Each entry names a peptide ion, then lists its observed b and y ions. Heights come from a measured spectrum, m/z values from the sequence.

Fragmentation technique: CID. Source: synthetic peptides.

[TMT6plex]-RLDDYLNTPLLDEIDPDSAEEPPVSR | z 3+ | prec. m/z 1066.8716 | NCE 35
(365.208,1) b4^2
(555.325,18) y5
(560.303,2) b7^2
(592.283,1) y11^2
(610.827,3) b8^2
(614.382,3) b3
(659.354,1) b9^2
(684.367,3) y6
(715.896,2) b10^2
(729.409,7) b4
(772.438,5) b11^2
(813.410,3) y7
(829.951,21) b12^2
(884.447,2) y8
(892.473,1) b5
(894.472,18) b13^2
(951.015,13) b14^2
(971.479,10) y9
(989.984,2) y18^2
(1005.557,2) b6
(1008.528,100) b15^2
(1040.508,1) y19^2
(1086.506,1) y10
(1114.568,11) b17^2
(1119.600,2) b7
(1158.084,2) b18^2
(1183.559,49) y11
(1193.602,2) b19^2
(1220.647,4) b8
(1235.603,2) y22^2
(1258.124,5) b20^2
(1298.586,12) y12
(1322.645,24) b21^2
(1371.171,1) b22^2
(1411.670,4) y13
(1430.784,1) b10
(1469.232,2) b24^2
(1512.748,1) b25^2
(1540.713,4) y14
(1655.740,3) y15
(1658.895,1) b12
(1901.022,1) b14

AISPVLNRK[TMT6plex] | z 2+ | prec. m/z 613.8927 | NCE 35
(185.128,3) b2
(272.160,5) b3
(369.213,3) b4
(376.276,60) y1
(380.256,8) y4^2
(426.259,3) b8^2
(468.282,6) b5
(478.316,98) y6^2
(521.832,100) y7^2
(532.377,11) y2
(578.374,31) y8^2
(581.366,57) b6
(646.420,8) y3
(695.409,2) b7
(759.504,9) y4
(851.510,15) b8
(858.572,5) y5
(955.625,18) y6
(1042.657,14) y7

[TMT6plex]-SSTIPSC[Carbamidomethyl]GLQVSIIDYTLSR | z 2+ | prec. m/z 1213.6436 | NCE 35
(404.234,7) b2
(476.283,5) y4
(505.282,42) b3
(618.366,63) b4
(639.346,59) y5
(715.419,2) b5
(754.373,11) y6
(802.451,4) b6
(867.457,11) y7
(904.964,6) y16^2
(962.481,6) b7
(980.541,5) y8
(1019.503,5) b8
(1055.546,2) y19^2
(1067.573,27) y9
(1132.587,11) b9
(1166.642,16) y10
(1260.646,12) b10
(1294.700,10) y11
(1359.714,15) b11
(1407.784,2) y12
(1446.746,5) b12
(1464.806,10) y13
(1559.830,5) b13
(1624.836,7) y14
(1672.914,5) b14
(1711.868,5) y15
(1787.941,22) b15
(1808.921,100) y16
(1922.005,5) y17
(1951.004,2) b16

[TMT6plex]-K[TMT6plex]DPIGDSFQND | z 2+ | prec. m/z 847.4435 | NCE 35
(376.146,2) y3
(485.310,2) b5^2
(542.824,77) b6^2
(586.340,8) b7^2
(587.428,11) b1
(610.247,3) y5
(659.874,11) b8^2
(702.455,100) b2
(723.903,46) b9^2
(725.274,6) y6
(780.925,40) b10^2
(782.295,16) y7
(912.592,14) b4
(969.613,3) b5
(992.432,45) y9
(1084.640,17) b6
(1107.459,2) y10
(1171.672,2) b7
(1318.741,4) b8
(1446.799,1) b9

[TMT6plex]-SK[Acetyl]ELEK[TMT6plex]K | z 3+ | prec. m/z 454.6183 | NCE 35
(147.113,5) y1
(244.158,7) b2^2
(252.689,32) y2^2
(308.679,28) b3^2
(317.202,5) b1
(365.221,5) b4^2
(373.752,100) y4^2
(429.742,7) b5^2
(438.274,22) y5^2
(487.308,30) b2
(504.371,39) y2
(523.326,4) y6^2
(608.371,80) b6^2
(616.350,88) b3
(633.413,20) y3
(729.434,16) b4
(746.497,4) y4
(858.477,17) b5
(875.540,3) y5

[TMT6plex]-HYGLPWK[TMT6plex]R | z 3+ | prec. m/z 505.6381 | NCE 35
(175.119,24) y1
(265.650,6) b2^2
(266.692,6) y2^2
(294.161,33) b3^2
(350.703,18) b4^2
(359.732,4) y3^2
(367.229,37) b1
(399.229,65) b5^2
(408.258,53) y4^2
(464.800,16) y5^2
(492.269,8) b6^2
(493.311,47) y6^2
(530.292,25) b2
(532.377,4) y2
(574.843,100) y7^2
(587.314,47) b3
(670.898,96) b7^2
(700.398,82) b4
(718.456,2) y3
(815.509,18) y4
(983.530,2) b6
(985.614,4) y6
(1148.678,4) y7

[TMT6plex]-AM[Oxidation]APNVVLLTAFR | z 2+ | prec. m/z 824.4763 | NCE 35
(301.207,33) b1
(393.224,6) y3
(410.258,2) y7^2
(448.243,21) b2
(494.272,12) y4
(516.814,6) y9^2
(519.280,17) b3
(565.340,2) y10^2
(600.859,6) y11^2
(607.356,25) y5
(616.333,4) b4
(674.376,10) y12^2
(720.440,19) y6
(730.376,12) b5
(829.444,6) b6
(918.577,6) y8
(928.512,21) b7
(1032.620,4) y9
(1041.596,12) b8
(1129.673,100) y10
(1154.681,15) b9
(1200.710,44) y11
(1255.728,10) b10
(1326.765,6) b11
(1347.745,21) y12
(1473.834,6) b12

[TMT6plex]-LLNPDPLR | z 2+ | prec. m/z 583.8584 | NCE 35
(175.119,4) y1
(343.254,4) b1
(385.256,84) y3
(456.338,4) b2
(570.381,7) b3
(597.336,1) y5
(711.378,2) y6
(782.461,100) b5
(824.462,3) y7
(992.598,2) b7

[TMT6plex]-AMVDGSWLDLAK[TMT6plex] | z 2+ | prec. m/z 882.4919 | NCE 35
(301.207,11) b1
(376.276,21) y1
(432.248,19) b2
(447.313,13) y2
(531.316,14) b3
(559.824,3) y8^2
(560.397,61) y3
(646.343,100) b4
(675.424,18) y4
(703.365,7) b5
(788.508,15) y5
(790.397,15) b6
(974.587,13) y6
(976.476,11) b7
(1061.619,7) y7
(1089.560,12) b8
(1118.641,87) y8
(1204.587,61) b9
(1233.668,21) y9
(1317.671,10) b10
(1332.736,10) y10
(1388.708,11) b11
(1463.777,9) y11

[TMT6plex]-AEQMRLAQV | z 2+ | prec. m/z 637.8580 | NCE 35
(301.207,15) b1
(359.207,29) y6^2
(423.237,26) y7^2
(430.250,21) b2
(479.771,9) b6^2
(515.289,59) b7^2
(558.308,35) b3
(579.319,100) b8^2
(586.367,6) y5
(689.349,12) b4
(717.408,9) y6
(845.450,26) b5
(974.509,18) y8
(1029.571,6) b7

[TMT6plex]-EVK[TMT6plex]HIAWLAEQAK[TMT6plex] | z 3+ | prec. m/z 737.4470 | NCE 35
(359.213,6) b1
(376.276,37) y1
(408.273,4) b3^2
(447.313,29) y2
(458.281,4) b2
(476.803,22) b4^2
(533.345,43) b5^2
(537.811,6) y7^2
(568.863,51) b6^2
(573.329,33) y8^2
(575.371,24) y3
(629.871,10) y9^2
(661.903,100) b7^2
(698.401,12) y10^2
(704.414,75) y4
(718.445,90) b8^2
(753.964,57) b9^2
(775.451,49) y5
(815.539,8) b3
(818.485,41) b10^2
(877.030,14) y11^2
(882.514,51) b11^2
(888.535,22) y6
(918.033,14) b12^2
(926.564,6) y12^2
(952.598,4) b4
(1065.682,2) b5
(1074.615,14) y7
(1145.652,20) y8

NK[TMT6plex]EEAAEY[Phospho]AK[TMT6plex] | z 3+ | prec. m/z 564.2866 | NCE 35
(301.179,3) b3^2
(345.675,3) y3^2
(365.700,11) b4^2
(376.276,69) y1
(401.219,96) b5^2
(410.196,85) y4^2
(436.737,38) b6^2
(445.715,80) y5^2
(447.313,84) y2
(472.308,28) b2
(481.233,45) y6^2
(501.259,73) b7^2
(545.755,55) y7^2
(601.351,22) b3
(610.276,13) y8^2
(622.773,100) b8^2
(658.292,53) b9^2
(690.343,86) y3
(730.393,30) b4
(801.430,78) b5
(819.385,15) y4
(872.468,59) b6
(890.422,16) y5
(961.459,5) y6